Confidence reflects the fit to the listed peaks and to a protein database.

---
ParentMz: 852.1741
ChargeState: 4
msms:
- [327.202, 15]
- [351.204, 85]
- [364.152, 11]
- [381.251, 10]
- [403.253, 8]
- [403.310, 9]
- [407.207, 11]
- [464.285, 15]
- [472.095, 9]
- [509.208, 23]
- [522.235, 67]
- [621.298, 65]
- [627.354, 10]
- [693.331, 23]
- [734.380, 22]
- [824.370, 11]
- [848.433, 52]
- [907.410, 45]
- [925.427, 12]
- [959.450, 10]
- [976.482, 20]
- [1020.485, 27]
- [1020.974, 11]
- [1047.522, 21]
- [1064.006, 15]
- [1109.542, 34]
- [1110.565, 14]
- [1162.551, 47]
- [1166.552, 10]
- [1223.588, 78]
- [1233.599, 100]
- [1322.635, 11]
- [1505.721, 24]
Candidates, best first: {"LNVPIIGVVENMSFLNC[Carbamidomethyl]PHC[Carbamidomethyl]NEQIYLFGK": "90%"}
Mods: carbamidomethylation on C17 and carbamidomethylation on C20
Chemical formula: C153H237N39O43S3
Monoisotopic mass: 3404.6720 Da
Precursor mass error: -1.4 ppm
Share of listed intensity explained: 23%
Backbone bonds with an ion: 7 of 28
Matched peaks: y3 (351.20), y16++ (1020.49), y12 (1505.72), b3 (327.20), y4 (464.29), y17++ (1064.01), y13-H2O++ (824.37), internal-PIIG (381.25), y5 (627.35)

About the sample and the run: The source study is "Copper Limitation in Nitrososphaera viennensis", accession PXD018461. Sample species: Nitrososphaera viennensis EN76. Recorded for this sample: strain: EN76; material: cells; treatment: copper limitation (TETA chelator); time: 13 days; extract: TRIzol protein extract. Protein digestion was performed with trypsin. The instrument used was Q Exactive Plus. Fragments with a clear isotope pattern were recalculated as singly charged ions.